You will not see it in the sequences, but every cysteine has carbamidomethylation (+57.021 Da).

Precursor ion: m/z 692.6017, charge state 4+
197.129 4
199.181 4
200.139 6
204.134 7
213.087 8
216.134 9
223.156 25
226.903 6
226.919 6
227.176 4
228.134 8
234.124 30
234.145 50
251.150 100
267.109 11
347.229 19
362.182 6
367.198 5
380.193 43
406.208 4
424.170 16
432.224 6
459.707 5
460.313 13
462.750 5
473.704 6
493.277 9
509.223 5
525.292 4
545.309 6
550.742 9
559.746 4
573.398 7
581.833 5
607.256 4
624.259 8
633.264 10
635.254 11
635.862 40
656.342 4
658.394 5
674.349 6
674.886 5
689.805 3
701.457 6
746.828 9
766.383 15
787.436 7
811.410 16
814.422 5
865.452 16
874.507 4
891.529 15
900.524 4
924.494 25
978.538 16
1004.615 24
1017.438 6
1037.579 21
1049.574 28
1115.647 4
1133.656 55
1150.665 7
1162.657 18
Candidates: {"TSGHDHPDVATM[Oxidation]LNILALVYRDQGK": 0.99}
Elemental formula: C119H191N35O39S
Calculated monoisotopic mass: 2766.3759 Da
Error: +0.6 ppm
Stretches of unproven order: T1-H6, P7-D8, Y20-Q23, G24-K25
Peak annotations: 204.134 is y2 | 424.170 is b8++ | 473.704 is b9++ | 509.223 is b10++ | 525.292 is y9++ | 550.742 is b11-H2O++ | 559.746 is b11++ | 581.833 is y10++ | 607.256 is a6 | 624.259 is b12-H2O++ | 633.264 is b12++ | 635.254 is b6 | 689.805 is b13++ | 746.828 is b14++ | 766.383 is y6 | 865.452 is y7 | 978.538 is y8 | 1017.438 is b10 | 1049.574 is y9 | 1162.657 is y10

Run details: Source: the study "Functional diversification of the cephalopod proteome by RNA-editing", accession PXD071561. The sample was taken from Doryteuthis pealeii. The digestion used trypsin. Recorded with HCD fragmentation (instrument: Orbitrap Exploris 480).